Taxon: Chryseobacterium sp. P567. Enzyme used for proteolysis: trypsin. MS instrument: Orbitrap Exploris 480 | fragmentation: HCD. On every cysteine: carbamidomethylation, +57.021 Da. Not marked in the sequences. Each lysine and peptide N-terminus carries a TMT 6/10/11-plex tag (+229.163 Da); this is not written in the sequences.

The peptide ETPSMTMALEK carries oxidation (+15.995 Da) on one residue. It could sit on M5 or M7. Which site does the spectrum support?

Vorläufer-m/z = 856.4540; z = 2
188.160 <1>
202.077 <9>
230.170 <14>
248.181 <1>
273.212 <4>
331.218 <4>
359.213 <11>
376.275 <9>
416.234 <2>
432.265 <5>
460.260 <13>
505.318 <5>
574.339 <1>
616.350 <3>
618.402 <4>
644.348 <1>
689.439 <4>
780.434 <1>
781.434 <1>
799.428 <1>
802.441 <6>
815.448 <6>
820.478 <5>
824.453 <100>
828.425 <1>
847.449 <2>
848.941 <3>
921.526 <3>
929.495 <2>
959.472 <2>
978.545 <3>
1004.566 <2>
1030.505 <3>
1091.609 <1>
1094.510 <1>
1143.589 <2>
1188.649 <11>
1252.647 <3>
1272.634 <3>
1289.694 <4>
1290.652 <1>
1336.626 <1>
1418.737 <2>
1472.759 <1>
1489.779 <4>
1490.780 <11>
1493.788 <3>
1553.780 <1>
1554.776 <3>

ion(s): y5 at 820.478 and y6 at 921.526 | fits: M5 | does not fit: M7. So it is M5: ETPSM(+15.99)TMALEK.

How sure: 99%
Explained peaks:
| m/z | ion |
|---|---|
| 230.170 | cleaved tag |
| 331.218 | a1 |
| 359.213 | b1 |
| 376.275 | y1 |
| 432.265 | a2 |
| 460.260 | b2 |
| 505.318 | y2 |
| 616.350 | a4 |
| 618.402 | y3 |
| 644.348 | b4 |
| 689.439 | y4 |
| 820.478 | y5 |
| 824.453 | parent-CH4SO^2+ |
| 828.425 | b6-CH4SO |
| 847.449 | parent-H2O^2+ |
| 921.526 | y6 |
| 959.472 | b7-CH4SO |
| 1004.566 | y7-CH4SO |
| 1030.505 | b8-CH4SO |
| 1094.510 | b8 |
| 1143.589 | b9-CH4SO |
| 1188.649 | y9-CH4SO |
| 1252.647 | y9 |
| 1272.634 | b10-CH4SO |
| 1289.694 | y10-CH4SO |
| 1336.626 | b10 |